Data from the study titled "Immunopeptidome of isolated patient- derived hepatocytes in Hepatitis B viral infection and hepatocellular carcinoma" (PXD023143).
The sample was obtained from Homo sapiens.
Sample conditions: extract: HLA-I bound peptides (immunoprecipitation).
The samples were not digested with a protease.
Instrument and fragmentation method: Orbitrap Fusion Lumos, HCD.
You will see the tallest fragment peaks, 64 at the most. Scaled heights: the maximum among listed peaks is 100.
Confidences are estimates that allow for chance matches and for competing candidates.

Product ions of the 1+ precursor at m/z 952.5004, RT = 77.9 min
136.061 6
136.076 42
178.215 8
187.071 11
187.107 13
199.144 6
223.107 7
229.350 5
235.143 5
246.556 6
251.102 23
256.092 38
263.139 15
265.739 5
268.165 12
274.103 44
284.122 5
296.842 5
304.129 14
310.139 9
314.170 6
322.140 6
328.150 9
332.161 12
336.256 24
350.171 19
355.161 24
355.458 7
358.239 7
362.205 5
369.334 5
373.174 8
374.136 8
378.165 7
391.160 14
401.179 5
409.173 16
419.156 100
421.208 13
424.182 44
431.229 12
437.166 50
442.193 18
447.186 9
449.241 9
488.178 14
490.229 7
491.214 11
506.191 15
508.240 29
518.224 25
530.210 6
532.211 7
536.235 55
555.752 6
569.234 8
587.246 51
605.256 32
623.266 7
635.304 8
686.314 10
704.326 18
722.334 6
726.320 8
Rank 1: DASYVVSVI
Match confidence: 99%
Modified residues: none
Chemical formula: C43H69N9O15
Precursor error: +1.9 ppm
Bonds covered: 6 of 8
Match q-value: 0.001
Precursor neutral mass: 951.493 Da
Stretches of unproven order: D1-A2, V8-I9
Annotated peaks: 136.076 imm. Y; 187.071 b2; 274.103 b3; 304.129 int ASY-H2O; 322.140 int ASY; 332.161 int SYV-H2O; 350.171 int SYV; 362.205 int YVV; 409.173 a4; 419.156 b4-H2O; 421.208 int ASYV; 437.166 b4; 449.241 int SYVV; 508.240 a5; 518.224 b5-H2O; 536.235 b5; 635.304 b6; 704.326 b7-H2O; 722.334 b7